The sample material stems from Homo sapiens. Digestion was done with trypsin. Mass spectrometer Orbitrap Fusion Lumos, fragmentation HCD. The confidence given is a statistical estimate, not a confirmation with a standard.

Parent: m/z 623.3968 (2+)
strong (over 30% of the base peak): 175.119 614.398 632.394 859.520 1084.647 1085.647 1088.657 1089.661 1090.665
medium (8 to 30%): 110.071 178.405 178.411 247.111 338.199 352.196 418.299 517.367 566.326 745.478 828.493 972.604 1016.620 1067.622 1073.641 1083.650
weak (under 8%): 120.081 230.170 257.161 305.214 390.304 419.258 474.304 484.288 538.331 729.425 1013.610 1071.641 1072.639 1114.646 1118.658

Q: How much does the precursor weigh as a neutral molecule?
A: A neutral mass of 1244.779 Da follows from (m/z − 1.00728) × 2.

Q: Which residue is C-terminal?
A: Arginine, i.e. R.

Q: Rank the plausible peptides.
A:
  (tmtpro)-LVDINLVR	0.99

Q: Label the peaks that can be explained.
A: y1 175.12, y2-17 257.16, whole tag 305.21, a1 390.30, b1 418.30, y4-17 484.29, b2 517.37, y5 614.40, b3 632.39, y6 729.43, b4 745.48, y7 828.49, b5 859.52, b6 972.60

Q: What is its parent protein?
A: F-box only protein 38 (FBXO38, Q6PIJ6), residues 429 to 436.

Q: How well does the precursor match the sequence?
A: Referenced to the computed m/z of 623.3961, the error is +1.1 ppm.

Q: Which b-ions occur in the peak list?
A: b1, b2, b3, b4, b5 and b6.